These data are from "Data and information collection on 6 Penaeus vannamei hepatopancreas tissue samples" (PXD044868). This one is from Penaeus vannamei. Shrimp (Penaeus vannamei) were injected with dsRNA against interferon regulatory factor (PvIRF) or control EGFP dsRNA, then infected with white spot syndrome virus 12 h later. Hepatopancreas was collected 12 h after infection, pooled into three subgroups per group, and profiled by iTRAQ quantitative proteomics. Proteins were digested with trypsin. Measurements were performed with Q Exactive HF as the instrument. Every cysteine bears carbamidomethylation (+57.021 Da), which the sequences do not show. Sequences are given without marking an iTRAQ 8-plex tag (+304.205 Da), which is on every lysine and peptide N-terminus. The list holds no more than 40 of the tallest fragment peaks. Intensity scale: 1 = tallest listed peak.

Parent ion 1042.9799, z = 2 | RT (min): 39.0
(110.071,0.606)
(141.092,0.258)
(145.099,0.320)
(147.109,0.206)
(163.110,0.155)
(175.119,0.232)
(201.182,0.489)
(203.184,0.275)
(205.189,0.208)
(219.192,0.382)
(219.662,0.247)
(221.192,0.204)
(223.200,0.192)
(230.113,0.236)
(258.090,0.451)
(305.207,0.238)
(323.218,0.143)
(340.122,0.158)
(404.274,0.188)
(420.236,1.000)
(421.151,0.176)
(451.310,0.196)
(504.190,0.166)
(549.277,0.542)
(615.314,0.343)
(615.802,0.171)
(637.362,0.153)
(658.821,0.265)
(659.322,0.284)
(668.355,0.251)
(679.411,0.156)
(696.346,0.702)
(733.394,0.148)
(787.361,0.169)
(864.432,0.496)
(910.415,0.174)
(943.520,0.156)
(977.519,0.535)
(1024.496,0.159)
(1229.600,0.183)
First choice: DEFPALHDSPCYTQT
Assignment confidence: very high
Could also be: none
Elemental formula: C84[13C]7H133N22[15N]O31S | Theoretical neutral mass: 2083.9464 Da | Share of listed intensity explained: 54% | Backbone bonds with an ion: 8 of 14 | Protein's organism: Penaeus vannamei | Cleavage: one end was not made by the enzyme
Annotation: 110.07 imm. H | 230.11 y(2)-H2O | 258.09 internal-PC | 340.12 internal-HDS | 420.24 b(1) | 421.15 internal-PCY | 549.28 b(2) | 658.82 b(9)²⁺ | 659.32 b(9)²⁺ M+1 | 668.36 a(3) | 696.35 b(3) | 787.36 b(11)²⁺ | 864.43 b(5) | 910.42 b(13)-H2O²⁺ | 977.52 b(6) | 1229.60 b(8)